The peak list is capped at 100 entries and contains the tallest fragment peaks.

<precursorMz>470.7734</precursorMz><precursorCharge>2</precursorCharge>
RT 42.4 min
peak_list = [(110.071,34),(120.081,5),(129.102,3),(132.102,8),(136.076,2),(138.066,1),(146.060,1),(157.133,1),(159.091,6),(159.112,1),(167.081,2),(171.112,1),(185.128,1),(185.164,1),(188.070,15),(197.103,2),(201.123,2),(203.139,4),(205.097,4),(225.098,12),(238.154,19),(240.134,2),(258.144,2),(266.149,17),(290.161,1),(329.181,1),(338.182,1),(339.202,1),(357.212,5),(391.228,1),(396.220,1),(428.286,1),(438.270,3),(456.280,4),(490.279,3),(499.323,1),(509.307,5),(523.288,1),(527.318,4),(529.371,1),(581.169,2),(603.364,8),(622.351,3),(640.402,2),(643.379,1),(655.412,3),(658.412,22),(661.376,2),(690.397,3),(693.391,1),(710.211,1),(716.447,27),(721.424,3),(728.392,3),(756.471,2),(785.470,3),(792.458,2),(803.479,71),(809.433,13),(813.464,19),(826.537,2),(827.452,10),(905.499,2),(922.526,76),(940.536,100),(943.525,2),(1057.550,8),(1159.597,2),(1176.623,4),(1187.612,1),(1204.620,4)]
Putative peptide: HSLIRAML (prob. 99%)
Modifications: none; Chemical formula: C41H73N13O10S; Precursor mass error: -0.2 ppm; Share of listed intensity explained: 47%; Bonds covered: 5 of 7; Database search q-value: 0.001; Observed mass: 939.532 Da
Identified fragments: {"940.54": "p", "803.48": "y7", "110.07": "H immonium", "716.45": "y6", "225.10": "b2", "603.36": "y5", "132.10": "y1", "785.47": "y7-H2O", "490.28": "y4", "197.10": "a2", "661.38": "b6-NH3", "396.22": "b7-H2O++", "338.18": "b3"}

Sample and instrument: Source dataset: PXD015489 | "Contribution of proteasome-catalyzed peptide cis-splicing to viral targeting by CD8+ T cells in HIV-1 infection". Species sampled: Homo sapiens. Enzyme field: none; sample not digested. The instrument used was Orbitrap Fusion Lumos.